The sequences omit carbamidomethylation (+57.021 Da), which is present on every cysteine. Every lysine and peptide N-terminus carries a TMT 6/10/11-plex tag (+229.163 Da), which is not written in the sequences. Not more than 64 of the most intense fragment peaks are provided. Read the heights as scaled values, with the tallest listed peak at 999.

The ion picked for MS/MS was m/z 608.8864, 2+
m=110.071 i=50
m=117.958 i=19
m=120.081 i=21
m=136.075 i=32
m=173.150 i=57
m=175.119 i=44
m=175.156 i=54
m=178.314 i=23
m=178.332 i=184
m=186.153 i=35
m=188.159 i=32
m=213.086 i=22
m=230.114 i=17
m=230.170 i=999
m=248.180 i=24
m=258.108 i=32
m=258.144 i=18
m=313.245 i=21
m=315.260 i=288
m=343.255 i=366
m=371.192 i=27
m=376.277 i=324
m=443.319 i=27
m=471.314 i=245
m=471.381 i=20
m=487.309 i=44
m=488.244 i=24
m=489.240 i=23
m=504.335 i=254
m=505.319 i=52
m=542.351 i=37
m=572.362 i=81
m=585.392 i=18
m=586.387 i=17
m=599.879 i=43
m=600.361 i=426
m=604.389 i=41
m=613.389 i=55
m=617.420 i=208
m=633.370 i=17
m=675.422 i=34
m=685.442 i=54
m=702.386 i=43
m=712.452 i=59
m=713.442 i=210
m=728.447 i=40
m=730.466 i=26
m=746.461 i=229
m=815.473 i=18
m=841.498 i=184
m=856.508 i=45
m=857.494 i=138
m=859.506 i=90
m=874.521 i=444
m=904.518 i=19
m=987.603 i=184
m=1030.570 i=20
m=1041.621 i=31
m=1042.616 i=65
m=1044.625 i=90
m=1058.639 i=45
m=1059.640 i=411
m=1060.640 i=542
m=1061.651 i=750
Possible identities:
1. LQAAVEK (very strong, 99%)
Modified residues: only the fixed ones; Error: -0.8 ppm; Share of listed intensity explained: 46%; Residues whose order the peaks leave open: none
Fragment ions: y1 376.28 | y2 505.32 | y3 604.39 | y4 675.42 | y5 746.46 | y6 874.52 | b1 343.26 | b2 471.31 | b3 542.35 | b4 613.39 | b5 712.45 | b6 841.50 | y2-18 487.31 | y5-18 728.45 | y6-18 856.51 | y6-17 857.49 | a1 315.26 | a2 443.32 | a4 585.39 | prec-18^2+ 599.88 | int AAVE 371.19 | cleaved tag 230.17

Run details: Species of origin: Homo sapiens. Recorded for this sample: material: cultured cells. The proteins were cleaved with trypsin. MS/MS on Orbitrap Fusion Lumos, fragmentation by HCD.